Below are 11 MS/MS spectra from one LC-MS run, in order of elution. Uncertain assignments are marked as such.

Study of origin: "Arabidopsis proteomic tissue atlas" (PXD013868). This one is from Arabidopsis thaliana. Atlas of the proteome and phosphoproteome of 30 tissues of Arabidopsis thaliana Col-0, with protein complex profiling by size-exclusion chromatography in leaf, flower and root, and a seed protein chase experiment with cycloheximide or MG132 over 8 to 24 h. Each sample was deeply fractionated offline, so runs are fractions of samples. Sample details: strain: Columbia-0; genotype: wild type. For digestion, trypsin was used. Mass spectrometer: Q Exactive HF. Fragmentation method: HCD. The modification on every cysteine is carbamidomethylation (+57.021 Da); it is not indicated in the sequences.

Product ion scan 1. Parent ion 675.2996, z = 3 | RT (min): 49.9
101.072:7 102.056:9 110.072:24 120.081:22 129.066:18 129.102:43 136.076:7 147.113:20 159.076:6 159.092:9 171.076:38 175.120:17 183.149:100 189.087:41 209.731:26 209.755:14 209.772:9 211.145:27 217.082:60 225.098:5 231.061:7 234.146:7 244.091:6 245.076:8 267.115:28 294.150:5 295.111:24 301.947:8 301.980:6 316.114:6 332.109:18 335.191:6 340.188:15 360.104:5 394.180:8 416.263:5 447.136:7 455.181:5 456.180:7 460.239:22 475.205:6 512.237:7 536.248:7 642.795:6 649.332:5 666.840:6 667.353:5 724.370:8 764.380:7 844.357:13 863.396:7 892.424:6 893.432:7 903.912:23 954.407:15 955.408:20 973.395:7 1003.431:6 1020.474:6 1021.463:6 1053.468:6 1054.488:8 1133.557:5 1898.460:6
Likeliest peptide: TDDDEDAKLQQDLNQM(+15.99)K at M+1
Conf.: 99%
Not ruled out: none close
Matched intensity: 33%
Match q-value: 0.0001
Precursor neutral mass: 2022.877 Da (M+1 peak)
Peak identities:
- b2, 217.082
- y1-18, 129.102
- a2, 189.087
- y15(2+), 903.912
- y1, 147.113
- b3, 332.109
- immonium E, 102.056
- y12(2+), 724.370
- y7+i, 893.432
- b4, 447.136
- y4, 536.248
- immonium Q, 101.072
- y7, 892.424
- internal-EDA, 316.114
- y8, 1020.474
- b9, 1003.431
- y11(2+), 666.840
- y2, 294.150
- y5, 649.332
- internal-DDE, 360.104
- y9, 1133.557

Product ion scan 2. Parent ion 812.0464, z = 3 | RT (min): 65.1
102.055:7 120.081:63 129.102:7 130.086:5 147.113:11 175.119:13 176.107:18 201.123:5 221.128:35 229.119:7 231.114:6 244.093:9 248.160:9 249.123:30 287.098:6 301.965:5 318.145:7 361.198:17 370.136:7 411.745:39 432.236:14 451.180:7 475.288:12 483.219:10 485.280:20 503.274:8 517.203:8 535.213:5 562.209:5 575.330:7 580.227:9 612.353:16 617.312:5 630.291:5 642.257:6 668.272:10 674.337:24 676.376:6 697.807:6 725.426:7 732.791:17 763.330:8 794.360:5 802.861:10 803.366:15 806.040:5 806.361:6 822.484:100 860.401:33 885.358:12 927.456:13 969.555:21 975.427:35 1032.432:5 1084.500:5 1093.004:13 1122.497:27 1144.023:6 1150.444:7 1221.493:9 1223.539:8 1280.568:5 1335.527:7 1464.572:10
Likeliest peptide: FTSDEPKDDDANEFPIHNLTK at M+1
Conf.: 99%
Not ruled out: none close
Matched intensity: 62%
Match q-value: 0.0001
Precursor neutral mass: 2433.117 Da (M+1 peak)
Peak identities:
- y7, 822.484
- immonium F, 120.081
- y7(2+), 411.745
- a2, 221.128
- b2, 249.123
- y8, 969.555
- y8(2+), 485.280
- b13(2+), 732.791
- y5, 612.353
- y19(2+), 1093.004
- y16(2+), 927.456
- y4, 475.288
- y1, 147.113
- b12(2+), 668.272
- b13, 1464.572
- b11, 1221.493
- b5, 580.227
- internal-NE, 244.093
- y2, 248.160
- y1-18, 129.102
- b12, 1335.527
- y6, 725.426
- internal-PIHNL, 575.330
- b3-18, 318.145
- b10, 1150.444
- immonium E, 102.055
- b4, 451.180
- y14-17(2+), 806.361
- b2-18, 231.114
- internal-PIHNLT, 676.376
- b20(2+), 1144.023
- b5-18, 562.209
- prec-17(3+), 806.040
- y1-17, 130.086

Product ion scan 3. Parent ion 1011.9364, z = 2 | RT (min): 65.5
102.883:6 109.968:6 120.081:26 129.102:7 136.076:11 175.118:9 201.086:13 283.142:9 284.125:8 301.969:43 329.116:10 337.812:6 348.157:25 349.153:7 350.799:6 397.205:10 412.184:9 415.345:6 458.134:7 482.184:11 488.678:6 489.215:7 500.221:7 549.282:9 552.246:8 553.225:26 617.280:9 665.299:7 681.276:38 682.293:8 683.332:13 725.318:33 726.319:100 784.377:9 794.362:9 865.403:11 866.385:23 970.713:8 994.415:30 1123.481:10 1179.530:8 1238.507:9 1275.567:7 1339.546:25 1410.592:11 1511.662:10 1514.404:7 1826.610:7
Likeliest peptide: AEFYTATDEEAIQACM(+15.99)R at M+1
Conf.: 99%
Not ruled out: none close
Matched intensity: 41%
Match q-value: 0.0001
Precursor neutral mass: 2021.858 Da (M+1 peak)
Peak identities:
- y5, 681.276
- y4, 553.225
- immonium F, 120.081
- b3, 348.157
- y11, 1339.546
- b2, 201.086
- y7, 865.403
- y3, 482.184
- immonium Y, 136.076
- y12, 1410.592
- y13, 1511.662
- y9, 1123.481
- y1, 175.118
- internal-FYT, 412.184
- y10, 1238.507
- y5-64, 617.280
- y6, 794.362
- b6-18, 665.299
- y11-64, 1275.567
- y8-17(2+), 489.215

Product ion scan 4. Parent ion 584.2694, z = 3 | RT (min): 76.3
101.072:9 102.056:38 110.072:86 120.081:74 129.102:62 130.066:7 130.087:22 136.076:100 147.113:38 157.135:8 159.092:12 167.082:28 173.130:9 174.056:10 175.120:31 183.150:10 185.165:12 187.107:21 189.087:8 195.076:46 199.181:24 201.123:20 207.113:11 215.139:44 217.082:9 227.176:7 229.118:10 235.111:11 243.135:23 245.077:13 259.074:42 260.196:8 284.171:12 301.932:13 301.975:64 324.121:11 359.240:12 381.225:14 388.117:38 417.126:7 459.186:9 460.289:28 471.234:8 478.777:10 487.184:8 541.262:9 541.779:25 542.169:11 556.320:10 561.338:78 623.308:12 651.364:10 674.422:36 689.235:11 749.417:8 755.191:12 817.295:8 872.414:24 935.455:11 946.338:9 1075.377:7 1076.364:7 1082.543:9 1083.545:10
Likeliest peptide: CDHEFQEELTTALR at M+2
Conf.: 99%
Not ruled out: none close
Matched intensity: 31%
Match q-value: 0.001
Precursor neutral mass: 1749.786 Da (M+2 peak)
Peak identities:
- immonium H, 110.072
- y5, 561.338
- immonium F, 120.081
- immonium E, 102.056
- y6, 674.422
- y1, 175.120
- y4, 460.289
- y3, 359.240
- b4, 542.169
- b5, 689.235
- immonium Q, 101.072
- b7, 946.338
- b6, 817.295
- b8, 1075.377

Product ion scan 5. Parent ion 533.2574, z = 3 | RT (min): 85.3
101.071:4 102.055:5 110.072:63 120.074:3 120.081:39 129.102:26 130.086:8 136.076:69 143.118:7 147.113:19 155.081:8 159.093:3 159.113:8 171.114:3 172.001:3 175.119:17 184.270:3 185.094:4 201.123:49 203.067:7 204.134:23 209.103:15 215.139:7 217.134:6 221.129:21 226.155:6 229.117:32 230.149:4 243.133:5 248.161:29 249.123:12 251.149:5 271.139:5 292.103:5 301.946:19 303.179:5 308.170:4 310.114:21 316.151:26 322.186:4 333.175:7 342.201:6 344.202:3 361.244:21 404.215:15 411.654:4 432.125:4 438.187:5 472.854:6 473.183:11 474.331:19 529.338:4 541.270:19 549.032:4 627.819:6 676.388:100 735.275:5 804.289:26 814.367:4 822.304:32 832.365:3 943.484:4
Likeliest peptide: GDHYFDSVSDILTK at M+1
Conf.: 99%
Not ruled out: none close
Matched intensity: 69%
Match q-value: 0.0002
Precursor neutral mass: 1596.750 Da (M+1 peak)
Peak identities:
- y6, 676.388
- immonium Y, 136.076
- immonium H, 110.072
- internal-DI-28, 201.123
- immonium F, 120.081
- internal-DI, 229.117
- b7, 822.304
- y2, 248.161
- internal-SDI, 316.151
- b7-18, 804.289
- y1-18, 129.102
- b3, 310.114
- y3, 361.244
- y4, 474.331
- y1, 147.113
- b4, 473.183
- y1-17, 130.086
- internal-DS, 203.067
- internal-LT, 215.139
- internal-DIL, 342.201
- b6, 735.275
- b3-18, 292.103
- y2-18, 230.149
- b7(2+), 411.654

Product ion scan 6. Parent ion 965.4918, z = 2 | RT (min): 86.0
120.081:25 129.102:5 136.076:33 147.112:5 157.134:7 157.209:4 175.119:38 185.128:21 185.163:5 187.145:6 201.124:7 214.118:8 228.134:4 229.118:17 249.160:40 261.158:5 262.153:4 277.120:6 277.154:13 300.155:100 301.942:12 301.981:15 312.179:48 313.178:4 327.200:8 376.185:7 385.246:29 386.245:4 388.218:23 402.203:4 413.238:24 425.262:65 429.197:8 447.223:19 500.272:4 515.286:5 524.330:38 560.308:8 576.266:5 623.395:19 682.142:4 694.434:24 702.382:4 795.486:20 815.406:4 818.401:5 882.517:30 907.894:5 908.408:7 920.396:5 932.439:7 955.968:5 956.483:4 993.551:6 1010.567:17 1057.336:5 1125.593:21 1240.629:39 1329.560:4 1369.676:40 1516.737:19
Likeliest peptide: ALDLFEDDQSTAVVLHR at M+1
Conf.: 99%
Not ruled out: none close
Matched intensity: 70%
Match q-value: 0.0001
Precursor neutral mass: 1928.969 Da (M+1 peak)
Peak identities:
- b3, 300.155
- y3, 425.262
- y2, 312.179
- y12, 1369.676
- y11, 1240.629
- y1, 175.119
- y4, 524.330
- y8, 882.517
- a4, 385.246
- immonium F, 120.081
- b4, 413.238
- y6, 694.434
- b2, 185.128
- y10, 1125.593
- y7, 795.486
- y13, 1516.737
- y5, 623.395
- internal-LD, 229.118
- y9, 1010.567
- b5, 560.308
- a2, 157.134
- internal-LD-28, 201.124
- internal-DLF, 376.185
- internal-FE, 277.120
- y9-17, 993.551
- internal-LF, 261.158
- prec-17(2+), 956.483
- y14(2+), 815.406

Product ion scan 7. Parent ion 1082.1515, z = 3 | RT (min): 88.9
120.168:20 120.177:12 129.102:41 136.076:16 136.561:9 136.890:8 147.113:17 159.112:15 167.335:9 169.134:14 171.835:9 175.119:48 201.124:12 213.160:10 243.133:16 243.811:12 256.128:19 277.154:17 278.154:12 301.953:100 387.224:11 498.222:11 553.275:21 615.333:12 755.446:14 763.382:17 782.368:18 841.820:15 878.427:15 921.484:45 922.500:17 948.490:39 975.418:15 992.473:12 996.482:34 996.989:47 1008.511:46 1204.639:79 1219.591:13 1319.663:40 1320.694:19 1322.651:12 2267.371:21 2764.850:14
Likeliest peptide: SVDGEKEDDNSSSSNMEIDPVSPATVFCVK at M+1
Conf.: 60%
Not ruled out: none close
Precursor neutral mass: 3243.433 Da (M+1 peak)
Peak identities:
- y11, 1204.639
- y9, 1008.511
- y8, 921.484
- y1-18, 129.102
- y12, 1319.663
- y4, 553.275
- internal-SPA, 256.128
- y1, 147.113
- a2, 159.112
- b16(2+), 841.820

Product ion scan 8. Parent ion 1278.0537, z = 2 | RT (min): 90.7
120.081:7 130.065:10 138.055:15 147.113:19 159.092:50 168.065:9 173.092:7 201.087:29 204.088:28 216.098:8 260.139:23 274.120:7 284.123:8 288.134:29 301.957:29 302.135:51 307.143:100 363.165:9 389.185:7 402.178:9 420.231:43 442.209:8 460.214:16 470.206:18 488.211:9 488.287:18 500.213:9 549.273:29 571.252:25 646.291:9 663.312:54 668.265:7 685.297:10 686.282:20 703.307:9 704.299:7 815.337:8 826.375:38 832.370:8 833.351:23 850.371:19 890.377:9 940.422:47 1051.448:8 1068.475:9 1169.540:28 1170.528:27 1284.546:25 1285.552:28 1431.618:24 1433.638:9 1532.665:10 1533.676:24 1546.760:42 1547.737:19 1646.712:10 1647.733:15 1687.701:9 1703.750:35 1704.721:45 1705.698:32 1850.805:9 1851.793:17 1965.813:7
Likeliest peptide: AETWTNFGNTFDTQNYNELCK at M+2
Conf.: 75%
Not ruled out: AETWTNFGN(+0.98)TFDTQNYNELCK at M+1 (prob. 20%)
Precursor neutral mass: 2554.093 Da (M+2 peak)
Peak identities (best match):
- y2, 307.143
- y5, 663.312
- b3, 302.135
- immonium W, 159.092
- y7, 940.422
- y3, 420.231
- y6, 826.375
- y14, 1703.750
- internal-TW, 288.134
- b2, 201.087
- y4, 549.273
- y9, 1169.540
- y10+i, 1285.552
- b5-18, 571.252
- y10, 1284.546
- y12+i, 1533.676
- y11, 1431.618
- internal-TW-28, 260.139
- b7-17, 833.351
- b6-17, 686.282
- y1, 147.113
- b7, 850.371
- b4-18, 470.206
- y15+i, 1851.793
- b6-18, 685.297
- y13, 1646.712
- y12, 1532.665
- y15, 1850.805
- y8, 1068.475
- b8-17, 890.377
- b6, 703.307
- internal-TNF, 363.165
- internal-WTN, 402.178
- b4, 488.211
- y5-17, 646.291
- internal-TN, 216.098
- y8-17, 1051.448
- b7-18, 832.370
- y13-17(2+), 815.337
- b3-18, 284.123
- internal-TWT, 389.185
- internal-LC, 274.120
- immonium F, 120.081
- a2, 173.092

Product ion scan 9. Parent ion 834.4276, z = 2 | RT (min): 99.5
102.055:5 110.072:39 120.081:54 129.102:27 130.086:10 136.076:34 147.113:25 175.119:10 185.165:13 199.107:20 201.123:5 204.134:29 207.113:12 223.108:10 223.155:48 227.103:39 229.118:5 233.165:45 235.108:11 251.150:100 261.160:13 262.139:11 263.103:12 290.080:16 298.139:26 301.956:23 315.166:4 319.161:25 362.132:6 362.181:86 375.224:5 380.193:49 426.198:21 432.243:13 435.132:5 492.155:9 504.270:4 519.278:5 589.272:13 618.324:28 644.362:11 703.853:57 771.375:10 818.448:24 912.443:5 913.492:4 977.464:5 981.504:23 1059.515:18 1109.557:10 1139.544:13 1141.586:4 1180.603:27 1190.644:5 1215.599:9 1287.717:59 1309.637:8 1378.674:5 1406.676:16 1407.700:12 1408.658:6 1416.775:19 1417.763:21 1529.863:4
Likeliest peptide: LFPEAQYSIWIDGK at M+1
Conf.: 99%
Not ruled out: none close
Matched intensity: 40%
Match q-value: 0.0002
Precursor neutral mass: 1666.841 Da (M+1 peak)
Peak identities:
- y12(2+), 703.853
- immonium F, 120.081
- a2, 233.165
- immonium Y, 136.076
- y2, 204.134
- y5, 618.324
- y1-18, 129.102
- y10, 1180.603
- internal-PEA, 298.139
- y1, 147.113
- y3, 319.161
- y7, 818.448
- y8, 981.504
- internal-PEAQ, 426.198
- y12, 1406.676
- y4, 432.243
- b2, 261.160
- y9, 1109.557
- y1-17, 130.086
- y11, 1309.637
- immonium E, 102.055

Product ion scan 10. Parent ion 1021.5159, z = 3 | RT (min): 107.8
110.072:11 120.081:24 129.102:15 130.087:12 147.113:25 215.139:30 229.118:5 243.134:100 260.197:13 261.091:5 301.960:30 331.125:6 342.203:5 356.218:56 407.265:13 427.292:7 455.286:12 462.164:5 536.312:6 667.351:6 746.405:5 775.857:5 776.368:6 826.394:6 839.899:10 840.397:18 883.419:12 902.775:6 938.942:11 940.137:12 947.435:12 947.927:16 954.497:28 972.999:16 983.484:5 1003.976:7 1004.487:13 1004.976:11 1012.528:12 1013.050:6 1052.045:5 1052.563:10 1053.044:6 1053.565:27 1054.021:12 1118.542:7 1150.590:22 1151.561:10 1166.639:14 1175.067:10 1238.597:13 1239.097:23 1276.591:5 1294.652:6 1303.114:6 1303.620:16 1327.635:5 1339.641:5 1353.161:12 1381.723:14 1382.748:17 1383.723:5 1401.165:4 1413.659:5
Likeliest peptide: LEIVEGANHGYTEHQSQLVSTVMEFIK at M+3
Conf.: 85%
Not ruled out: LEIVEGAN(+0.98)HGYTEHQSQLVSTVMEFIK at M+2 (prob. 5%); LEIVEGANHGYTEHQ(+0.98)SQLVSTVMEFIK at M+2 (prob. 5%)
Matched intensity: 68%
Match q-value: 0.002
Precursor neutral mass: 3061.526 Da (M+3 peak)
Peak identities (best match):
- b2, 243.134
- b3, 356.218
- a2, 215.139
- y8, 954.497
- y9, 1053.565
- y1, 147.113
- immonium F, 120.081
- y22(2+)+i, 1239.097
- b15(2+)+i, 840.397
- y23(2+)+i, 1303.620
- y1-18, 129.102
- y12, 1381.723
- y10, 1166.639
- y2, 260.197
- b18(2+)+i, 1004.487
- y3, 407.265
- y22(2+), 1238.597
- b16(2+), 883.419
- b17(2+), 947.435
- b4, 455.286
- y1-17, 130.087
- b17-17(2+), 938.942
- immonium H, 110.072
- b15(2+), 839.899
- b18(2+), 1003.976
- a4, 427.292
- y5, 667.351
- y23(2+), 1303.114
- y4, 536.312
- internal-EIV, 342.203
- b13, 1413.659
- b14(2+), 775.857
- y13-18(2+), 746.405
- internal-ME, 261.091
- internal-VE, 229.118

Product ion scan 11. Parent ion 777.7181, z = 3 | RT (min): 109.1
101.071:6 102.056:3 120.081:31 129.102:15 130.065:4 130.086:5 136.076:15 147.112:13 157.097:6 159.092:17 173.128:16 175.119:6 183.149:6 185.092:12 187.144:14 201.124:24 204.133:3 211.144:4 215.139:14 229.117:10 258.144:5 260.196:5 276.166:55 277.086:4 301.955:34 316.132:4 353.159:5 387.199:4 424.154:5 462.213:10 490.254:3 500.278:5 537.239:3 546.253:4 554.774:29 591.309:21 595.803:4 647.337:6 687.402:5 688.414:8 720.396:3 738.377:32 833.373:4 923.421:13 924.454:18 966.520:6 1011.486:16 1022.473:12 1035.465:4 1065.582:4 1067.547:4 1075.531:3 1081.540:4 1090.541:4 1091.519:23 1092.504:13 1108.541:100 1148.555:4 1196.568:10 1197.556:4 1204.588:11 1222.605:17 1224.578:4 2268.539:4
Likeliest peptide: KEELFEM(+15.99)VSIPSWFTVDTR at M+1
Conf.: 99%
Not ruled out: none close
Matched intensity: 70%
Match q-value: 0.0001
Precursor neutral mass: 2330.132 Da (M+1 peak)
Peak identities:
- y9, 1108.541
- y2, 276.166
- y6, 738.377
- immonium F, 120.081
- y9(2+), 554.774
- internal-SI, 201.124
- b9-18, 1091.519
- y5, 591.309
- y7, 924.454
- immonium W, 159.092
- b10, 1222.605
- y8, 1011.486
- internal-SI-28, 173.128
- b9-17, 1092.504
- b7, 923.421
- b3-18(2+), 185.092
- b8, 1022.473
- b10-18, 1204.588
- b7(2+), 462.213
- b5, 647.337
- y1, 175.119
- internal-IP-28, 183.149
- b2, 258.144
- internal-FEM(+15.99), 424.154
- b4, 500.278
- internal-IP, 211.144
- internal-EM(+15.99), 277.086
- y9-18, 1090.541
- b9-18(2+), 546.253
- y4, 490.254
- internal-LFEM(+15.99), 537.239
- immonium E, 102.056